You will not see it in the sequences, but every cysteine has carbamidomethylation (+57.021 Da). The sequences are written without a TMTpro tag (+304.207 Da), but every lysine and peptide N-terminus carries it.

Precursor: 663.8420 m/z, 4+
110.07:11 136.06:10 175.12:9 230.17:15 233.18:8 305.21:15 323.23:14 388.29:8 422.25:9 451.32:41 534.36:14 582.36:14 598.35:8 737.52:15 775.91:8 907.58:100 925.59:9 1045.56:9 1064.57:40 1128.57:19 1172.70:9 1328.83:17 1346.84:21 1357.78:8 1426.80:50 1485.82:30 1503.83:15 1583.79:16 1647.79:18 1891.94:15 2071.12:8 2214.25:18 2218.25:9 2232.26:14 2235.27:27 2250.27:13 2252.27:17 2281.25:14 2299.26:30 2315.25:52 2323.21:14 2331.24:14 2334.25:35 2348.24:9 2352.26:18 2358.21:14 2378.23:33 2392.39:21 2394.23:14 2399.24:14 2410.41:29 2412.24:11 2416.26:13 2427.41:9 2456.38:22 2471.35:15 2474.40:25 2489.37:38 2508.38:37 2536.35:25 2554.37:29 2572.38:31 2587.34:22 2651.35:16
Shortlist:
1. KST(+79.97)PVRS(+79.97)PGGSTM(+15.99)MK, 0.60
2. KSTPVRS(+79.97)PGGS(+79.97)TM(+15.99)MK, 0.10
3. KS(+79.97)TPVRS(+79.97)PGGSTM(+15.99)MK, 0.10
Assignments, assuming the first:
110.07 11 unassigned
136.06 10 unassigned
175.12 9 unassigned
230.17 15 unassigned
233.18 8 unassigned
305.21 15 cleaved tag
323.23 14 unassigned
388.29 8 unassigned
422.25 9 unassigned
451.32 41 y1+
534.36 14 unassigned
582.36 14 y2+
598.35 8 unassigned
737.52 15 b1+
775.91 8 unassigned
907.58 100 b3-H3PO4+
925.59 9 unassigned
1045.56 9 unassigned
1064.57 40 y8-CH4SO+
1128.57 19 y8+
1172.70 9 unassigned
1328.83 17 unassigned
1346.84 21 unassigned
1357.78 8 b6+
1426.80 50 b7-H3PO4+
1485.82 30 unassigned
1503.83 15 unassigned
1583.79 16 y12-CH4SO+
1647.79 18 y12+
1891.94 15 unassigned
2071.12 8 unassigned
2214.25 18 unassigned
2218.25 9 unassigned
2232.26 14 unassigned
2235.27 27 unassigned
2250.27 13 unassigned
2252.27 17 unassigned
2281.25 14 unassigned
2299.26 30 unassigned
2315.25 52 unassigned
2323.21 14 unassigned
2331.24 14 unassigned
2334.25 35 unassigned
2348.24 9 unassigned
2352.26 18 unassigned
2358.21 14 unassigned
2378.23 33 unassigned
2392.39 21 unassigned
2394.23 14 unassigned
2399.24 14 unassigned
2410.41 29 unassigned
2412.24 11 unassigned
2416.26 13 unassigned
2427.41 9 unassigned
2456.38 22 unassigned
2471.35 15 unassigned
2474.40 25 unassigned
2489.37 38 unassigned
2508.38 37 unassigned
2536.35 25 unassigned
2554.37 29 unassigned
2572.38 31 unassigned
2587.34 22 unassigned
2651.35 16 unassigned

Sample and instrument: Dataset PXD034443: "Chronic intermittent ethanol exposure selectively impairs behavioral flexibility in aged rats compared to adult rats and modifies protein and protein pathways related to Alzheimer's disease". Origin (species): Rattus norvegicus. Sample details: material: hippocampus; time: aged (70 weeks old at start); extract: phosphopeptide enrichment; tmt mix: ethanol gavage and water gavage rats; fraction: 4. The proteins underwent trypsin digestion. The measurements were made on Q Exactive HF.